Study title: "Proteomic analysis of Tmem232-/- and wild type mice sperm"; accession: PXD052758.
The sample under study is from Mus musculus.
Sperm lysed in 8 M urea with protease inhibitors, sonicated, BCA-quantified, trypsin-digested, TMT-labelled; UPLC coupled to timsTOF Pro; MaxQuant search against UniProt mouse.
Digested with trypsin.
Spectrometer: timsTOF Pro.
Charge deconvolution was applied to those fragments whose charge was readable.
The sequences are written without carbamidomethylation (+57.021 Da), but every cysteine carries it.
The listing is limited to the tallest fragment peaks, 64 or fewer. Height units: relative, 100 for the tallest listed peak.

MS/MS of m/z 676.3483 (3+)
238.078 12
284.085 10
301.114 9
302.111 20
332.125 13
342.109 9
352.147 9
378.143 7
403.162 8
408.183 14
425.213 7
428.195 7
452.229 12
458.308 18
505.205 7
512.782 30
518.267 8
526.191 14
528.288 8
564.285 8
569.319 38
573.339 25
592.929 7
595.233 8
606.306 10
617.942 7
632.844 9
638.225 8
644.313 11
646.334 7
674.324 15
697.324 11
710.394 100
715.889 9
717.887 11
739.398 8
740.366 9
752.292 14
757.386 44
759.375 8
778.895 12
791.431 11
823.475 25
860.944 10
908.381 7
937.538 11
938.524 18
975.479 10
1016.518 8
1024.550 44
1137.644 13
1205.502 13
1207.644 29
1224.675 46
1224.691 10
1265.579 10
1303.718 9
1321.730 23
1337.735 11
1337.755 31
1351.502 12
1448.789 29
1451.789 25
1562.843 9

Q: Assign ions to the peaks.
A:
y4+: 458.308
y5+: 573.339
y6+: 710.394
y7+: 823.475
y8+: 937.538
y9+: 1024.550
y9++: 512.782
y10+: 1137.644
y10++: 569.319
y11+: 1224.675
y12+: 1337.755
b3+: 301.114
y11-NH3+: 1207.644
y13-NH3+: 1448.789
y14-NH3+: 1562.843
b3-NH3+: 284.085
internal SNIH: 452.229
internal DFNQ: 505.205

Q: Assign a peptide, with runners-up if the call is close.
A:
1. ANDFNQLSLSNIHDGIIR - 0.99

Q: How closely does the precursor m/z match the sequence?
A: The m/z should be 676.3483 in theory, so the error is -0.1 ppm.

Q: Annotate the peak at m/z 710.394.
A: m/z 710.394: y6+, the last 6 residues (HDGIIR), charge 1+.

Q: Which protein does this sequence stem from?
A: UPAR/Ly6 domain-containing protein (Gm34531, A0ABA7IXG5), residues 85 to 102.

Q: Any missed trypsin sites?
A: Zero.